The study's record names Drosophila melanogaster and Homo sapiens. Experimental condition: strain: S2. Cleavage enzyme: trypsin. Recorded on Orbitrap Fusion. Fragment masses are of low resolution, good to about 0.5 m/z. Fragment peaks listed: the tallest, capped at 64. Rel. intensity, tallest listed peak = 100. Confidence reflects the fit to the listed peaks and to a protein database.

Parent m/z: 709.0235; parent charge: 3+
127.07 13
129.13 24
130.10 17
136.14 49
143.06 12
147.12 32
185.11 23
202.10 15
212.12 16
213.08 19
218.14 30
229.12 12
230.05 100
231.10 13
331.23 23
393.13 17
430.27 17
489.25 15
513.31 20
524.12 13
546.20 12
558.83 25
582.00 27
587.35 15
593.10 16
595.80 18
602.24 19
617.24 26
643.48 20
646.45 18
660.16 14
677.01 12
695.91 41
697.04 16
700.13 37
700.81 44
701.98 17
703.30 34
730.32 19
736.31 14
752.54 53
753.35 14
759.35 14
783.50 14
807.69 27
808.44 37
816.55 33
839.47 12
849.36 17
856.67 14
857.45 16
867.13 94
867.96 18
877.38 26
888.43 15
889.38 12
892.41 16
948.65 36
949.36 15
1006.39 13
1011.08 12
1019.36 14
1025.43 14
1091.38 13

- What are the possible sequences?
  DNYTQLVEHHEESIVLAK 0.99

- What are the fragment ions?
  129.13 y1-H2O
136.14 Y immonium
147.12 y1
202.10 a2
212.12 b2-H2O
213.08 b2-NH3
218.14 y2
230.05 b2
331.23 y3
393.13 b3
430.27 y4
513.31 y9 2+
582.00 y10 2+
646.45 y11 2+
695.91 y12 2+
703.30 prec-H2O 3+
752.54 y13 2+
759.35 y7
816.55 y14 2+
839.47 b14-H2O 2+
867.13 y15 2+
888.43 y8
948.65 y16 2+
1025.43 y9

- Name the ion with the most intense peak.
  For m/z 230.05, the assignment is b2: the first 2 residues (DN), charge 1+.

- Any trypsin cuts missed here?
  There are none.

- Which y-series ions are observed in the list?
  y1, y2, y3, y4, y7, y8, y9, y10, y11, y12, y13, y14, y15 and y16.

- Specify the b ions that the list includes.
  b2 and b3.